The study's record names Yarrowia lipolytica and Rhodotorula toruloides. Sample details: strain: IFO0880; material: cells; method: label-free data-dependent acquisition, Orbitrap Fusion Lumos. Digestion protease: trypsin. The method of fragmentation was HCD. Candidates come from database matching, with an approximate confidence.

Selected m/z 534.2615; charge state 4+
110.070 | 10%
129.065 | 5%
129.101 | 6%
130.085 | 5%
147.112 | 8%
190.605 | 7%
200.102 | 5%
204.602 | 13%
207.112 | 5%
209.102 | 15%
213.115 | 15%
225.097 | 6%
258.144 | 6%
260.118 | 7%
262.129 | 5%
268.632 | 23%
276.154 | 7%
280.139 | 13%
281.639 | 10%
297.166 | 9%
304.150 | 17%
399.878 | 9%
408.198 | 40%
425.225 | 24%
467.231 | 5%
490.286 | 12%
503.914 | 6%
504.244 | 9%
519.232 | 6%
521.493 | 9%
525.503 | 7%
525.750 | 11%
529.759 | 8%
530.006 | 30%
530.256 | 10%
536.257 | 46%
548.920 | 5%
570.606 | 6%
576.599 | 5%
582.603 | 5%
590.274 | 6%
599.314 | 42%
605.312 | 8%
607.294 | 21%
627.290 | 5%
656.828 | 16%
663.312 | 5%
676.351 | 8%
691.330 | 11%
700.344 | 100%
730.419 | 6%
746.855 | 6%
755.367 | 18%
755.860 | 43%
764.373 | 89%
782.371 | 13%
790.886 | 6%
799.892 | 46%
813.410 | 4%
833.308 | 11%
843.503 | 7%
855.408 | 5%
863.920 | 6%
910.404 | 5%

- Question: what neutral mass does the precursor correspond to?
  2133.017 Da. Working: subtract the proton mass 1.00728 from the m/z, then multiply by 4.

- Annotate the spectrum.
  110.070 immonium H, 129.101 y1-18, 130.085 y1-17, 147.112 y1, 200.102 AQ internal, 204.602 b4^2, 209.102 b2, 258.144 y2-18, 260.118 b5-17^2, 262.129 b3-18, 268.632 b5^2, 276.154 y2, 280.139 b3, 304.150 b6^2, 399.878 y10^3, 408.198 b4, 467.231 y12^3, 490.286 y4, 519.232 b5-17, 525.750 b10^2, 529.759 precursor-18^4, 530.006 precursor-17^4, 530.256 precursor-17^4+i, 536.257 b5, 548.920 b15^3, 582.603 b16^3, 599.314 y10^2, 605.312 y5, 607.294 b6, 656.828 y11^2, 663.312 b18^3, 676.351 y6, 700.344 y12^2, 755.367 y13-18^2, 755.860 y13-17^2, 764.373 y13^2, 790.886 y14-18^2, 799.892 y14^2, 813.410 y7, 855.408 y15-17^2, 863.920 y15^2

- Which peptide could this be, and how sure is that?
  HAAQQAQSDIRDHADTLEK, 0.99

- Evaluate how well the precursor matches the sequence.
  The expected m/z is 534.2623, making the error -1.4 ppm.